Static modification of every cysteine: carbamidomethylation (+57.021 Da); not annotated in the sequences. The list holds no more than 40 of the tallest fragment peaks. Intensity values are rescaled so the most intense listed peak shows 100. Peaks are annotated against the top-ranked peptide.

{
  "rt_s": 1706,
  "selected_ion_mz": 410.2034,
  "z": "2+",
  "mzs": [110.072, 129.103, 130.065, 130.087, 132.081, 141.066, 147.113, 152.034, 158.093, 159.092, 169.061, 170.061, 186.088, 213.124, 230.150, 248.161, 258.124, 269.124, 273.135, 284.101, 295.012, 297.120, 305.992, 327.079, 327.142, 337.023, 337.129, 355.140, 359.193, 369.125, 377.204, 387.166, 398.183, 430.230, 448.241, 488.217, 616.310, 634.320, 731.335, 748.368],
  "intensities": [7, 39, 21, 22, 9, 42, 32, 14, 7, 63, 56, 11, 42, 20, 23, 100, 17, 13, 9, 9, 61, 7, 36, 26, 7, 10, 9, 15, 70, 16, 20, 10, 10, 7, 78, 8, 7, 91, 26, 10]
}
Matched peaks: y1 +K at 147.113; y2 +T at 248.161; y3 +E at 377.204; y4 +A at 448.241; y5 +W at 634.320; y6 +N at 748.368; b2 +AN at 186.088; y1-H2O at 129.103; y1-NH3 at 130.087; y2-H2O at 230.150; y3-H2O at 359.193; y4-H2O at 430.230; y5-H2O at 616.310; y6-NH3 at 731.335; b2-NH3 at 169.061; b3-NH3 at 355.140; a2 at 158.093; internal WA at 258.124; internal WAE at 387.166; internal WAET at 488.217; imm(W) at 159.092
Candidate: ANWAETK
Assignment confidence: 0.99
Molecular formula: C36H54N10O12
Matched intensity: 69%
Bond coverage: 6 of 6
Source protein: Arylsulfatase G (ARSG, Q96EG1)
Taxon: Homo sapiens
Observed mass: 818.392 Da
Order not shown by the fragments: none

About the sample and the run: Organism of origin: Homo sapiens. Precursor fragmentation: HCD.